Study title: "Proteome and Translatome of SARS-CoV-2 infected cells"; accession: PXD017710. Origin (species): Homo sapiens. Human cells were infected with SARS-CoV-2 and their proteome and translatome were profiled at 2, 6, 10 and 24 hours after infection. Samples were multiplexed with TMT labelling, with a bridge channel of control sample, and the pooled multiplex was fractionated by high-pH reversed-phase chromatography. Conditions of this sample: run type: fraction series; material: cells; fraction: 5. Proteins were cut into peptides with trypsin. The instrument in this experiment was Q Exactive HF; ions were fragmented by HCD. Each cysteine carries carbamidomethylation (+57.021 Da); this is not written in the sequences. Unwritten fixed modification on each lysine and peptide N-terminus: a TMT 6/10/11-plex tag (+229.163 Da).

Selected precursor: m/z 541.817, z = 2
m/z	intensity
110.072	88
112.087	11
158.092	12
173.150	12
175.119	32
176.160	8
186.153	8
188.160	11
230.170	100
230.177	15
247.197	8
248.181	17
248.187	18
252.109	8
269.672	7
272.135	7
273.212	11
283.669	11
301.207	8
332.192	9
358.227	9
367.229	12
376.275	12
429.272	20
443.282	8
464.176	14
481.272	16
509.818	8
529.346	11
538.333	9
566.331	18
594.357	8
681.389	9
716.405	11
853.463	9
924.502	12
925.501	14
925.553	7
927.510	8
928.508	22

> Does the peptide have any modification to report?
No, none.

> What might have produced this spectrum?
HNLSLNR [0.98]

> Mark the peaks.
y1 = 175.119, y6 = 716.405, b1 = 367.229, b2 = 481.272, b3 = 594.357, b4 = 681.389, y1-17 = 158.092, y2-17 = 272.135, b4-18^2+ = 332.192, immonium H = 110.072, immonium R-17 = 112.087, cleaved tag = 230.170